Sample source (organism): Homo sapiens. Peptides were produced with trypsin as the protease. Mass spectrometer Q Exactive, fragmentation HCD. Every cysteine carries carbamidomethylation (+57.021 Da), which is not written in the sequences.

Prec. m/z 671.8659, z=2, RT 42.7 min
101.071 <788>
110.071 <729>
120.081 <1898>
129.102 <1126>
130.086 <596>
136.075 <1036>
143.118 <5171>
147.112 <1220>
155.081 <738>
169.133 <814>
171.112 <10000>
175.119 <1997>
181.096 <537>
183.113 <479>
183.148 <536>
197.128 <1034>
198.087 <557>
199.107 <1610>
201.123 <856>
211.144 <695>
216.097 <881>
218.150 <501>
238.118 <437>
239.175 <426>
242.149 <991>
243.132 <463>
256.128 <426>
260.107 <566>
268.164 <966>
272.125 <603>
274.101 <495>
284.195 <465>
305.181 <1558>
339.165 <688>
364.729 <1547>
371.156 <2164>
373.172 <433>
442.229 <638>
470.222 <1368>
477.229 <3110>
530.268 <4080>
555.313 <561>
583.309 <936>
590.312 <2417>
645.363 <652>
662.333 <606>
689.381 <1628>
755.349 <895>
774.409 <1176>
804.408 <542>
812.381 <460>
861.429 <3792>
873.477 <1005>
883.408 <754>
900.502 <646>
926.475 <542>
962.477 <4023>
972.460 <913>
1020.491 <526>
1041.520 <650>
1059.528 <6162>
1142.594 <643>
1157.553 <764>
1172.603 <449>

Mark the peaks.
147.112 y1, 218.150 y2, 305.181 y3, 477.229 y5, 590.312 y6, 689.381 y7, 804.408 y8, 861.429 y9, 962.477 y10, 1059.528 y11, 530.268 y11^2+, 1172.603 y12, 171.112 b2, 284.195 b3, 129.102 y1-H2O, 130.086 y1-NH3, 201.123 y2-NH3, 1041.520 y11-H2O, 143.118 a2, 181.096 int PT-H2O, 183.148 int LP-CO, 199.107 int PT, 211.144 int LP, 238.118 int PTG-H2O, 256.128 int PTG, 272.125 int GDV, 274.101 int TGD, 371.156 int PTGD, 373.172 int TGDV, 470.222 int PTGDV, 583.309 int PTGDVI

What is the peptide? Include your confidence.
AVLPTGDVIGDSAK (high)

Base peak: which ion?
Peak at m/z 171.112, assigned b2: the first 2 residues (AV), charge 1+.